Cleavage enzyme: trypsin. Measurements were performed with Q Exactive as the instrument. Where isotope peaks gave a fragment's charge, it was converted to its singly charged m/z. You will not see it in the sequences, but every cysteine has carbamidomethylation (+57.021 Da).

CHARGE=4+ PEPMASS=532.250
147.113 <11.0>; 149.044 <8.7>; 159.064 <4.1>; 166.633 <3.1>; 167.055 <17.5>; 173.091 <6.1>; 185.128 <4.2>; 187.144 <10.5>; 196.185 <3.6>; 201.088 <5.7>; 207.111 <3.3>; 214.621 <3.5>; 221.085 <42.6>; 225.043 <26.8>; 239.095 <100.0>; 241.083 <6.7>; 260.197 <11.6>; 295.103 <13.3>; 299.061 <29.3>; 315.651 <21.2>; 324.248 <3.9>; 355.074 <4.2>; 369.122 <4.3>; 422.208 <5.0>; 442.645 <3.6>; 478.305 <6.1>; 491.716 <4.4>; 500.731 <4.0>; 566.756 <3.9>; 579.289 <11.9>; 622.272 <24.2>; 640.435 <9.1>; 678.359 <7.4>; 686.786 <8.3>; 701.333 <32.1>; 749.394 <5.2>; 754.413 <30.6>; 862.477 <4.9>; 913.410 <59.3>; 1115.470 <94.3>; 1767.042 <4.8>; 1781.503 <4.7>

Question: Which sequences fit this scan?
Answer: RRDSDAPDSDQEFEAFIK (confident, 99%)

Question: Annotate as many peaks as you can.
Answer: y_1 = 147.113; y_2 = 260.197; y_4 = 478.305; y_6 = 754.413; b_3++ = 214.621; b_5++ = 315.651; b_6 = 701.333; b_8 = 913.410; b_9++ = 500.731; b_10 = 1115.470; b_11++ = 622.272; b_12++ = 686.786; b_9-H2O++ = 491.716; internal EA-CO = 173.091; internal EA = 201.088

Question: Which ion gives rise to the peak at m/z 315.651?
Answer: The ion at m/z 315.651 is b_5++, corresponding to the first 5 residues (RRDSD), charge 2+.

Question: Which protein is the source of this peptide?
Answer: Protein let-418 (let-418, G5EBZ4), residues 187 to 204.

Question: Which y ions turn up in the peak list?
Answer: y1, y2, y4 and y6.